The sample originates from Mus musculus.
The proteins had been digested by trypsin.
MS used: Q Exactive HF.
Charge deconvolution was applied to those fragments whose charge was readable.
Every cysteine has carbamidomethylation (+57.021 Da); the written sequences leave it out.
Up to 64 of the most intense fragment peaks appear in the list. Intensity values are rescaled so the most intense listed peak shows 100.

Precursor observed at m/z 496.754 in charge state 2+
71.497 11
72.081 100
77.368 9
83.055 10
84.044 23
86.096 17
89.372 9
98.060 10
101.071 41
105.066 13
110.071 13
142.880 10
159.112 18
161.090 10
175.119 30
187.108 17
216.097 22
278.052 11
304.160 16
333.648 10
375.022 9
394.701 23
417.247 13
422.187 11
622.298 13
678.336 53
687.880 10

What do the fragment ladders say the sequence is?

Precursor record: m/z 496.754 | charge 2+ | neutral mass 991.493 Da.

y series | from C-terminus | start H2O + H+ (19.018):
y1 175.119: +156.101 = R
y2 304.160: +129.041 = E
y3 417.247: +113.087 = L/I
y ion 678.336: +261.089 = possibly C(+57.02) + T, or M(+15.99) + N (order not shown)
From the last y ion up to MH+: 314.16 = possibly K + W (order not shown)

Partial sequence: [gap 314.16][gap 261.089]LER. I and L are not distinguished.

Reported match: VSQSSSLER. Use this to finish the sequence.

VSQ accounts for the 314.16 gap (calc. 314.159).
SSS accounts for the 261.089 gap (calc. 261.096).
Peptide mass: 991.493 Da (calculated).

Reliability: 0.99
Assignments: 72.081 = imm V, 678.336 = y6, 101.071 = imm Q, 175.119 = y1, 394.701 = y7-H2O²⁺, 84.044 = imm E-H2O, 216.097 = SQ internal, 159.112 = a2, 86.096 = imm L/I, 187.108 = b2, 304.160 = y2, 417.247 = y3